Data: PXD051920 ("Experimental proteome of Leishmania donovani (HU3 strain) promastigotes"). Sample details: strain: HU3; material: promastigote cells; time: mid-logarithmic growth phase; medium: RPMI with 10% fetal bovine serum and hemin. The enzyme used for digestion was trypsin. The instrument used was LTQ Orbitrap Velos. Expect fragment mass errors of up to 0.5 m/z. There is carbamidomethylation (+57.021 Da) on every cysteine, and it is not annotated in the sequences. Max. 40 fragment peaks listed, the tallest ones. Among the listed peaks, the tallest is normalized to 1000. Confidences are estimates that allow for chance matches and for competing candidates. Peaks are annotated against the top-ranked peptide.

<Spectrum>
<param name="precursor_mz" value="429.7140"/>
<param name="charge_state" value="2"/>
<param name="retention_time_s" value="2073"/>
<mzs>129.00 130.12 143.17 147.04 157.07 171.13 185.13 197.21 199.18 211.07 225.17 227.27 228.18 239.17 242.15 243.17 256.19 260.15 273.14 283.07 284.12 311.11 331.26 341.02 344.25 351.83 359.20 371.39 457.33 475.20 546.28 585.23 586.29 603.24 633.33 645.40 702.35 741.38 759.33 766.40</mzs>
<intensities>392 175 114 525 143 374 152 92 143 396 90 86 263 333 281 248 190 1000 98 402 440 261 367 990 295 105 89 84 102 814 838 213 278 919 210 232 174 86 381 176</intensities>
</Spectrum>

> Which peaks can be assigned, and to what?
603.24 y5, 475.20 y4, 129.00 a2, 759.33 y7, 344.25 y3, 586.29 y5-NH3, 228.18 a3, 243.17 y2, 585.23 y5-H2O, 256.19 b3, 702.35 y6, 157.07 b2, 351.83 y6^2+, 225.17 y2-H2O, 741.38 y7-H2O

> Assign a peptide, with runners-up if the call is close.
VGVQMTHS
P(correct): 99%

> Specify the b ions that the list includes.
b2 and b3.

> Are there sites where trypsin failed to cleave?
No site was missed.

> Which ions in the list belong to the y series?
y2, y3, y4, y5, y6 and y7.